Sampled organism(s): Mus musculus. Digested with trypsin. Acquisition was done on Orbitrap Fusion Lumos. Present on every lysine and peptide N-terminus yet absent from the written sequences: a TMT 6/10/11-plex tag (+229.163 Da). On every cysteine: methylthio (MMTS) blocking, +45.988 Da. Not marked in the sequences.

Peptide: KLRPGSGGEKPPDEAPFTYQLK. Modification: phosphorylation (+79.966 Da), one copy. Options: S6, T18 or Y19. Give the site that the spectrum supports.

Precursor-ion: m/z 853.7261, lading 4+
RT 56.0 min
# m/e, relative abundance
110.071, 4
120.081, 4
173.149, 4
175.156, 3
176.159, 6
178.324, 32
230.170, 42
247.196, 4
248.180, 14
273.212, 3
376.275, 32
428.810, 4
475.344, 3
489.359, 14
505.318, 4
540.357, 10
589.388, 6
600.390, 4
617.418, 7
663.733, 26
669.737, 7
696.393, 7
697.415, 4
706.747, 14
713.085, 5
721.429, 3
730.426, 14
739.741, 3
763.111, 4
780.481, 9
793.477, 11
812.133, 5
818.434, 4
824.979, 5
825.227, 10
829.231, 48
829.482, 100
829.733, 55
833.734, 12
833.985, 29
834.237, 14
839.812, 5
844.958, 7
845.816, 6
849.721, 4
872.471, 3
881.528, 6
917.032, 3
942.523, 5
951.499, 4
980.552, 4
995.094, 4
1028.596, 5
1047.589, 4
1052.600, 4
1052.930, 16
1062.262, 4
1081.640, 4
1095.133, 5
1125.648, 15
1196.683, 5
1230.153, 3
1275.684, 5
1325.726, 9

KLRPGS(+79.97)GGEKPPDEAPFTYQLK, with S6 as the site. The fragment evidence, b13+++ at 696.393, y7 at 1125.648 and y9 at 1325.726, agrees with S6 but not with T18. y4 at 780.481, y7 at 1125.648 and y9 at 1325.726 can be explained by S6 but not by Y19.

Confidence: firm, 99%
Annotation: 376.275 (y1), 489.359 (y2), 617.418 (y3), 780.481 (y4), 881.528 (y5), 1028.596 (y6), 1125.648 (y7), 1196.683 (y8), 1325.726 (y9), 428.810 (b3++), 696.393 (b13+++), 600.390 (y3-NH3), 540.357 (b6-H3PO4++), 995.094 (b13-H3PO4++), 1095.133 (b15-H3PO4++), 829.231 (precursor-H3PO4++++), 120.081 (immonium F), 230.170 (intact tag), 829.482 (precursor-H3PO4++++ isotope), 829.733 (precursor-H3PO4++++ 2nd isotope)